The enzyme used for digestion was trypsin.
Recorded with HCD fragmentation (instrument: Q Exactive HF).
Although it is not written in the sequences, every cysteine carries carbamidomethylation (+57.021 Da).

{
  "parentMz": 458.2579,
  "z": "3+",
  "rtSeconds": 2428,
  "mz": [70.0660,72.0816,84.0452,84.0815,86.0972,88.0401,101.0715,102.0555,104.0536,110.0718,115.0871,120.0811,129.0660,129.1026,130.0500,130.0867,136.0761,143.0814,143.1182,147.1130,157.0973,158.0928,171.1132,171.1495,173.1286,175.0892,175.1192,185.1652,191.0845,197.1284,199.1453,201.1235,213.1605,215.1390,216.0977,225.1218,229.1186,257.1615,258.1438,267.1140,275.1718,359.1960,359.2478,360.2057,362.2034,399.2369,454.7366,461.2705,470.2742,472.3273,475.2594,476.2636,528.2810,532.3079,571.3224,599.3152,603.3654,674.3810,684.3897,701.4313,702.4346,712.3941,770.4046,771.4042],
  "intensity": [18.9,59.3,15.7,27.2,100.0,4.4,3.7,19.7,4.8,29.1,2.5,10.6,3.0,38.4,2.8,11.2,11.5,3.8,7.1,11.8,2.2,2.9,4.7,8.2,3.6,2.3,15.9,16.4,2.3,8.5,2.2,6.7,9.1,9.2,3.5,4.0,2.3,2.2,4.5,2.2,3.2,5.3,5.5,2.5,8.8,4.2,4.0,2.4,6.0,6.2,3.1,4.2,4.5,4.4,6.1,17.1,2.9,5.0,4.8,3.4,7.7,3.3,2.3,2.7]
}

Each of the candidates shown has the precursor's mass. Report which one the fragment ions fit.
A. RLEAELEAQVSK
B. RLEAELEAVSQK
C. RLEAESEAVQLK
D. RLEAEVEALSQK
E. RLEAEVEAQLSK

B; RLEAELEAVSQK. Series b and y, matched ions: 7 for A, 9 for B, 4 for C, 6 for D and 4 for E.

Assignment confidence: 99%
Peaks accounted for:
72.0816,Imm-V
84.0452,Imm-E-18
84.0815,Imm-K-17
86.0972,Imm-L/I
101.0715,Imm-Q
102.0555,Imm-E
129.1026,y1-18
130.0867,y1-17
147.1130,y1
257.1615,y2-18
258.1438,y2-17
275.1718,y2
362.2034,y3
399.2369,b3
461.2705,y4
470.2742,b4
532.3079,y5
571.3224,a5
599.3152,b5
712.3941,b6